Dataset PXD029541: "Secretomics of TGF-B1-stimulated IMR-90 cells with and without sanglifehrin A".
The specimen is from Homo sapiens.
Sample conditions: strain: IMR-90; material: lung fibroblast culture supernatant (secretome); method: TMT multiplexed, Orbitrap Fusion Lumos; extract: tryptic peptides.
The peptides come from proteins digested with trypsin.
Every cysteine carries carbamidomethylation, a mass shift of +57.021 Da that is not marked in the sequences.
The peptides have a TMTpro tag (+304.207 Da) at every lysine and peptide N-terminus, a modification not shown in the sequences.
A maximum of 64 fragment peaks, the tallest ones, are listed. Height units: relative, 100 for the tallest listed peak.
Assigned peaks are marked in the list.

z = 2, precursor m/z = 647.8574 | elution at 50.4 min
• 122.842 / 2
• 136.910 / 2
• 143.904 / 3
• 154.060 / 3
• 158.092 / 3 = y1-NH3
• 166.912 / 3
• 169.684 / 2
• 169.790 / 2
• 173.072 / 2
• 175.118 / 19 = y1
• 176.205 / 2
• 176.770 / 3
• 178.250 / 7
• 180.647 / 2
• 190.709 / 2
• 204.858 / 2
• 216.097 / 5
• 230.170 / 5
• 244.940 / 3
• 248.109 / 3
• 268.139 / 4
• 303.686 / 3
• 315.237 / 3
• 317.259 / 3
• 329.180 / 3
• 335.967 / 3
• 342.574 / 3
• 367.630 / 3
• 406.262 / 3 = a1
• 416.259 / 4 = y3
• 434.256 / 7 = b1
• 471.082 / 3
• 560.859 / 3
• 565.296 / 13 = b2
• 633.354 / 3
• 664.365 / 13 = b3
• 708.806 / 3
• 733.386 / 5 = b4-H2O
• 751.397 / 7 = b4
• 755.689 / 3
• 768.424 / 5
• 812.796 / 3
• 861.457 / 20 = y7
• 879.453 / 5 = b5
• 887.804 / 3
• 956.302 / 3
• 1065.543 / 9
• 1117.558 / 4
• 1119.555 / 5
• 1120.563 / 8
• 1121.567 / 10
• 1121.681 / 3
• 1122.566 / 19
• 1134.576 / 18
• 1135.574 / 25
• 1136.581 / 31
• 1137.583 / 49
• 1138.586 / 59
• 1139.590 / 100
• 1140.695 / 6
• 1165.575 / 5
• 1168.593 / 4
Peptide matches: {"EMVSQLQR": "98%"}
Modified residues: only the fixed ones | Formula: C48[13C]7H96N14[15N]2O17S | Bond coverage: 6 of 7 | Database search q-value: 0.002 | From protein: Stanniocalcin-2 (STC2, O76061) | Location: 130-137 | Organism: Homo sapiens